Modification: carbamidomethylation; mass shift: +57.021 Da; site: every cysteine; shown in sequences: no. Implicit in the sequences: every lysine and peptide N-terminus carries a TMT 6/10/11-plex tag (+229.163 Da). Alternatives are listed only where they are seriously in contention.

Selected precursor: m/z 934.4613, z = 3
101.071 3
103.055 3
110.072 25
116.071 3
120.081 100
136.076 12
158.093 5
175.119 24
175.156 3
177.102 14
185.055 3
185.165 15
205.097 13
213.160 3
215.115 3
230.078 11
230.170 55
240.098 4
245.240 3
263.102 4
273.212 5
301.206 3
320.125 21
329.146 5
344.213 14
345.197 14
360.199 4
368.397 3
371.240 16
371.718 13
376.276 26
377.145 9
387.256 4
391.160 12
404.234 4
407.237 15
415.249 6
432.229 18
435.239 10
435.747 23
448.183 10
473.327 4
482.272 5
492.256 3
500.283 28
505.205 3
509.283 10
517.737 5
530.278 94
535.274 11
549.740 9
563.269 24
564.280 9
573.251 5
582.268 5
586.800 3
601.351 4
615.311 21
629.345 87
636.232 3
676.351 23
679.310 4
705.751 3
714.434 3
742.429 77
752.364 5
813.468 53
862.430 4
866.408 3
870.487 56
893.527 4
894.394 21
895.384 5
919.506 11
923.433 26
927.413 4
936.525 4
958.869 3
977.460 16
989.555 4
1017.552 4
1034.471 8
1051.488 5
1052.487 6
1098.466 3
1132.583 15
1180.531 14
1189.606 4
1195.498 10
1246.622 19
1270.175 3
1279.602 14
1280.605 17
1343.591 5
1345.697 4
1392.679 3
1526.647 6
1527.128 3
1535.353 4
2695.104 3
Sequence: NADVIAGFDGGVIVEQGNHDELM[Oxidation]R (99%)
Mods: oxidation on M23 | Monoisotopic mass: 2800.3653 Da | Precursor error: -1.2 ppm | Explained intensity: 71% | Bond coverage: 17 of 23 | Order taken from the database: V14-H19, L22-M23
Peak identities:
101.071 → imm. Q
110.072 → imm. H
120.081 → imm. F
158.093 → y1-NH3
175.119 → y1
177.102 → internal GF-CO
185.165 → internal VI-CO
205.097 → internal GF
213.160 → internal VI
230.078 → internal DGG
230.170 → whole tag
263.102 → internal FD
320.125 → internal GFD
329.146 → internal DGGV
344.213 → b1
371.240 → y3-CH4SO
377.145 → internal GFDG
387.256 → a2
391.160 → internal AGFD
415.249 → b2
435.239 → y3
500.283 → y4-CH4SO
530.278 → b3
549.740 → y9-NH3(2+)
564.280 → y4
601.351 → a4
615.311 → y5-CH4SO
629.345 → b4
679.310 → y5
714.434 → a5
742.429 → b5
752.364 → y6-CH4SO
813.468 → b6
866.408 → y7-CH4SO
870.487 → b7
923.433 → y8-CH4SO
989.555 → a8
1017.552 → b8
1051.488 → y9-CH4SO
1052.487 → y9-CH4SO iso1
1098.466 → y9-NH3
1132.583 → b9
1180.531 → y10-CH4SO
1189.606 → b10
1246.622 → b11
1279.602 → y11-CH4SO
1280.605 → y11-CH4SO iso1
1343.591 → y11
1345.697 → b12
1392.679 → y12-CH4SO

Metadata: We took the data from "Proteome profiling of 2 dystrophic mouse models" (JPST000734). Species: Mus musculus. The proteins had been digested by trypsin. Setup: Q Exactive, HCD.